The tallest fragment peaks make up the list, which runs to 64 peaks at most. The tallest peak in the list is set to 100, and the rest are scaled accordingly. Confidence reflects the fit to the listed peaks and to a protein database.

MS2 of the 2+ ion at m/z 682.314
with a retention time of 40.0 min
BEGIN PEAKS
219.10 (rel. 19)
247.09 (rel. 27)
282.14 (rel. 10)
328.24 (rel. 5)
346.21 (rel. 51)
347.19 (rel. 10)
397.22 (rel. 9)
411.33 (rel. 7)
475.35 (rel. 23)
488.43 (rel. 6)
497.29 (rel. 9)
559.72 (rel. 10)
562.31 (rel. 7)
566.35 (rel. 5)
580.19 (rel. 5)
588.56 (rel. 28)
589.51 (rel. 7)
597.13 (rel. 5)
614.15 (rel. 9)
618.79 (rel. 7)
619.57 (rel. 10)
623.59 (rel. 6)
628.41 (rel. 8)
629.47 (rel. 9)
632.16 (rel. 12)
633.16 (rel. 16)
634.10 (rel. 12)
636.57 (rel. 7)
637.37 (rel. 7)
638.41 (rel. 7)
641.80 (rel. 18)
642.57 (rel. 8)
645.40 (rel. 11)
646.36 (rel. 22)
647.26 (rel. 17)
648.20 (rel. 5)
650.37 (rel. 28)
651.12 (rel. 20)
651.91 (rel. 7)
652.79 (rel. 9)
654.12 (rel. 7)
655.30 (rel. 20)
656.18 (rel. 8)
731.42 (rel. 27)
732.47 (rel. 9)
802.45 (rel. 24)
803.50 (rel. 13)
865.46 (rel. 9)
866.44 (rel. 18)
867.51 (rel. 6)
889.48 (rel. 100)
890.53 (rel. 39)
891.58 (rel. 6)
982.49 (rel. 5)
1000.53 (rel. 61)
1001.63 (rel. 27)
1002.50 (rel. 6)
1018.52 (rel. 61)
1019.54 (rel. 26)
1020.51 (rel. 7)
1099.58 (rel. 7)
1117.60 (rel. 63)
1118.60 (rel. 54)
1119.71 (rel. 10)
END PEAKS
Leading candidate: M[Oxidation]VVESAY[Phospho]EVIK - 99%
Formula: C57H95N12O22PS; Theoretical neutral mass: 1362.6142 Da; Cleavages seen: 6 of 10; Taxon: Homo sapiens; Precursor neutral mass: 1362.613 Da; Order not fixed by the main ion series: M1-V2, E8-K11
Annotation: a2 219.10 | b2 247.09 | b3-H2O 328.24 | b3 346.21 | b4 475.35 | y4 488.43 | b5 562.31 | y5 731.42 | y5 isotope 732.47 | y6 802.45 | y6 isotope 803.50 | y7 889.48 | y7 isotope 890.53 | y8 1018.52 | y8 isotope 1019.54 | y9-H2O 1099.58 | y9 1117.60 | y9 isotope 1118.60

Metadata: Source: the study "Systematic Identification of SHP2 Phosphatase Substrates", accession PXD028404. This one is from Homo sapiens. Sample details: strain: HEK293 SHP2 knockout; material: cells; genotype: SHP2 C459S/D425A substrate-trapping mutant; treatment: EGF; extract: global, PT66 phosphotyrosine antibody and PolyMAC enrichment. The digesting enzyme was trypsin. Mass spectrometer LTQ Orbitrap Velos, fragmentation CID. The fragment scans are low resolution (about ±0.5 m/z).